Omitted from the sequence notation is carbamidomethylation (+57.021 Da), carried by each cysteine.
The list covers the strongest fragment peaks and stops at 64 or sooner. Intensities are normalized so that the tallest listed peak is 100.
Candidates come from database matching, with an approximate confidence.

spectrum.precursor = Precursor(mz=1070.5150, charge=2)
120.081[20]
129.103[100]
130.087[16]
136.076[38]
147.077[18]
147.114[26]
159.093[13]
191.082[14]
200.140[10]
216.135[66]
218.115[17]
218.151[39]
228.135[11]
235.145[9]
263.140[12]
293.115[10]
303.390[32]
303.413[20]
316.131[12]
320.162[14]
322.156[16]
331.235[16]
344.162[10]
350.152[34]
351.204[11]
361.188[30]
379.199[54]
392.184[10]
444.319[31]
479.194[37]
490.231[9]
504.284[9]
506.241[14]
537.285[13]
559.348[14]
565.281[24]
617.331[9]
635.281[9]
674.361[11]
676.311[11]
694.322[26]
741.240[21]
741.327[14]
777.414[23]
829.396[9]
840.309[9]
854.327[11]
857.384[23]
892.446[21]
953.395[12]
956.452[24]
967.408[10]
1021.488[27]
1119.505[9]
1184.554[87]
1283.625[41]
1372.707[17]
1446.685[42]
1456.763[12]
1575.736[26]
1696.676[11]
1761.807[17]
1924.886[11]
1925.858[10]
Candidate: SKYWEYVYEDSMDLIAK (90%)
Formula: C99H142N20O31S
Calculated monoisotopic mass: 2138.9871 Da
Mass error: +13.3 ppm
Explained intensity: 75%
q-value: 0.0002
Residues whose order the peaks leave open: S1-K2, S11-M12
Peak identities:
mz,ion
129.103,y1-18
1184.554,y10
216.135,b2
379.199,b3
1446.685,y12
1283.625,y11
218.151,y2
136.076,imm. Y
479.194,int. YWE
350.152,int. YW
444.319,y4
361.188,b3-18
1021.488,y9
147.114,y1
1575.736,y13
694.322,b5
956.452,b7
565.281,b4
857.384,b6
777.414,y7
892.446,y8
1761.807,y14
322.156,int. YW-28
331.235,y3
130.087,y1-17
559.348,y5
537.285,a4
159.093,imm. W
316.131,int. WE
263.140,int. YV
1924.886,y15
1696.676,b13
676.311,b5-18
351.204,a3
392.184,int. EYV
293.115,int. EY
200.140,y2-18
235.145,int. YV-28
829.396,a6

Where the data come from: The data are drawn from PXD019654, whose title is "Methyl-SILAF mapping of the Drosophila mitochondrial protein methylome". The biological material was derived from Drosophila melanogaster. The enzyme used for digestion was trypsin. The method of fragmentation was HCD.